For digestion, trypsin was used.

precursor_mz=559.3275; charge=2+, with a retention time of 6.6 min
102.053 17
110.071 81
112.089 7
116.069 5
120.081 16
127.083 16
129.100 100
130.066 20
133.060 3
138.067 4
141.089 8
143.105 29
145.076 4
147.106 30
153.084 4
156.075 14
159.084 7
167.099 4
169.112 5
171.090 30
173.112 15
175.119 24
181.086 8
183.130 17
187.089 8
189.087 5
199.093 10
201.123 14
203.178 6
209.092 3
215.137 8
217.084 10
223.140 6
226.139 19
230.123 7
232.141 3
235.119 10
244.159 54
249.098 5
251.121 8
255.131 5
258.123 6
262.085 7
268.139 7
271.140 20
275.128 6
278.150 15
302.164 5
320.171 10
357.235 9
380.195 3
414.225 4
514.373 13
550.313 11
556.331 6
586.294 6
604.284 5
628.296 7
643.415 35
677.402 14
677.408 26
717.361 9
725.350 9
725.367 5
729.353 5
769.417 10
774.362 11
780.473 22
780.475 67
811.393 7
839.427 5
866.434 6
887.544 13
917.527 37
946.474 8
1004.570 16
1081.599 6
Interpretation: LSHHEILLR - secure
Mods: none; Chemical formula: C50H84N16O13; Monoisotopic mass: 1116.6404 Da; Precursor mass error: +0.1 ppm; Explained intensity: 24%; Bond coverage: 7 of 8; Measured neutral mass: 1116.640 Da; Residues the ladder does not order: none
Fragment ions: {"imm. H": 110.071, "y1": 175.119, "b2": 201.123, "b3-H2O": 320.171, "int HEI": 380.195, "y4": 514.373, "b5": 604.284, "y5": 643.415, "b6": 717.361, "y6": 780.473, "y7": 917.527, "y8": 1004.570}